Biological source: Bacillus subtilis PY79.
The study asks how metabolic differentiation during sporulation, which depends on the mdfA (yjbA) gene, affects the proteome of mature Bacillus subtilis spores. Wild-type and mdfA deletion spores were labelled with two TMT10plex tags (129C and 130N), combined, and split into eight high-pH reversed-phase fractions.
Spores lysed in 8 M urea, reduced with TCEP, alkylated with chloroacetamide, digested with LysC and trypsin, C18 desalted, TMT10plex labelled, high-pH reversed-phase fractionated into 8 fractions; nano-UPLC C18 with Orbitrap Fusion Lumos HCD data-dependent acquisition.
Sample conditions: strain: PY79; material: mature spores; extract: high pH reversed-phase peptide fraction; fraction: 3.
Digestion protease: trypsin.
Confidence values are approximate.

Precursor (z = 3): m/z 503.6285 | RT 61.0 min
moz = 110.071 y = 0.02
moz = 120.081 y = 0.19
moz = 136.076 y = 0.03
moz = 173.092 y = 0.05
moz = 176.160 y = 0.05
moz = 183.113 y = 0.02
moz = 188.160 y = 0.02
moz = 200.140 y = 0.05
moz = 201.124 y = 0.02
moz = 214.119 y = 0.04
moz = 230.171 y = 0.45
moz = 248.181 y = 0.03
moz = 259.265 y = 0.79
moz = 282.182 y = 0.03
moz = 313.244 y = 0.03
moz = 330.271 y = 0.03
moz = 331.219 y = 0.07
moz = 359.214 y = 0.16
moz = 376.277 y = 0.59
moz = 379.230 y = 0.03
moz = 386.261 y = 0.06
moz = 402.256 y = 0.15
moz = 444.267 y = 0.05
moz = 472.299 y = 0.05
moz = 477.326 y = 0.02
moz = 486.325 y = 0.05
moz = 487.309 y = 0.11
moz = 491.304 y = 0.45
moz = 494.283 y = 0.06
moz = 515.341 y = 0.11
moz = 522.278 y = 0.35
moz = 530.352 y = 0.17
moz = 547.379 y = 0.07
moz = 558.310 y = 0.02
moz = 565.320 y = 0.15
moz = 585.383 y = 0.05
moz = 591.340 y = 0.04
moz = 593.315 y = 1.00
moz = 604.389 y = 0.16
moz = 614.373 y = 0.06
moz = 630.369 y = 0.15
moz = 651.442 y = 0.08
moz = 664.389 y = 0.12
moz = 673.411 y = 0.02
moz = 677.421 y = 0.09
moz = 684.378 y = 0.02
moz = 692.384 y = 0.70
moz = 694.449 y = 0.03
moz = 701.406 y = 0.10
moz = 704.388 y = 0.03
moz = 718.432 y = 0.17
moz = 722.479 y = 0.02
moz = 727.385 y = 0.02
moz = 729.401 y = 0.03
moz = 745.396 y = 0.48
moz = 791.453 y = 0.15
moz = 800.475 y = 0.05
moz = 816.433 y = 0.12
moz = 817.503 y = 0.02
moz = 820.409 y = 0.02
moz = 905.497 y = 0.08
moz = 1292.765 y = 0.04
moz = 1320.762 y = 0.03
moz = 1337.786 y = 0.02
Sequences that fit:
1. [TMT6plex]-EYAVVNLDK[TMT6plex] - 0.99
Chemical formula: C63[13C]8H115N13[15N]2O20 | Calculated monoisotopic mass: 1507.8652 Da | Explained intensity: 58% | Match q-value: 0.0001
Annotated peaks:
376.277  y_1
491.304  y_2
604.389  y_3
718.432  y_4
817.503  y_5
359.214  b_1
522.278  b_2
593.315  b_3
692.384  b_4
791.453  b_5
905.497  b_6
701.406  y_4-NH3
800.475  y_5-NH3
331.219  a_1
494.283  a_2
565.320  a_3
664.389  a_4
214.119  int VN
136.076  immonium Y
230.171  tag ion